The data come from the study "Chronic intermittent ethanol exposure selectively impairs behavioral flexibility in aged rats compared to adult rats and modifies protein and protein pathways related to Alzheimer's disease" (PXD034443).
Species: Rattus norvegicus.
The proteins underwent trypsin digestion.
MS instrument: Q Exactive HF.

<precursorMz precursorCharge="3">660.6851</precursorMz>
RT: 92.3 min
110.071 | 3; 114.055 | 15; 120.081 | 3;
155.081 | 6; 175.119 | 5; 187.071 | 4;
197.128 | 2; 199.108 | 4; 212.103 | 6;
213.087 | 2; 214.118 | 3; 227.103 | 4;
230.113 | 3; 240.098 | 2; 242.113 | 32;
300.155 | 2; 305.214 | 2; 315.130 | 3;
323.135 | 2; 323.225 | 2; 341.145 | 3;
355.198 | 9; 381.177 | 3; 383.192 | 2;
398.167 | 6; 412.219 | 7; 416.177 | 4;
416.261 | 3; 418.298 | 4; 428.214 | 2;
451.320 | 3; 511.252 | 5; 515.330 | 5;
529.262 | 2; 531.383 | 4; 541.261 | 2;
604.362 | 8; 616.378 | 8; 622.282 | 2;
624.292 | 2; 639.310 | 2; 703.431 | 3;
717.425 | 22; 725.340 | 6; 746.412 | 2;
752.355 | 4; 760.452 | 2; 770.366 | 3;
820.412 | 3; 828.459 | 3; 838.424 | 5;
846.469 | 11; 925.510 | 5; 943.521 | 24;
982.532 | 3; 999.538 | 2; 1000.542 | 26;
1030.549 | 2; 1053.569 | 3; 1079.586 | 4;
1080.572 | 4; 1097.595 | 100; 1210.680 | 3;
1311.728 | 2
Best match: (ac)-AQLGEQTLPGPETTVQIR 99%
Molecular formula: C85H142N24O30 | Calculated monoisotopic mass: 1979.0324 Da | Explained intensity: 80% | Bonds covered: 16 of 17 | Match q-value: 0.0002
Peak annotations:
y1: 175.119
y3: 416.261
y4: 515.330
y5: 616.378
y6: 717.425
y7: 846.469
y8: 943.521
y9: 1000.542
y10: 1097.595
y11: 1210.680
y12: 1311.728
b1: 114.055
b2: 242.113
b3: 355.198
b4: 412.219
b5: 541.261
b7: 770.366
y7-H2O: 828.459
y8-H2O: 925.510
y9-H2O: 982.532
y10-H2O: 1079.586
y10-NH3: 1080.572
b7-H2O: 752.355
a2: 214.118
internal-PG: 155.081
internal-GE: 187.071
internal-PE-CO: 199.108
internal-QT-H2O: 212.103
internal-PE: 227.103
internal-QT: 230.113
internal-LGE: 300.155
internal-GEQ: 315.130
internal-PGPE: 381.177
internal-GEQT: 416.177
internal-QLGE: 428.214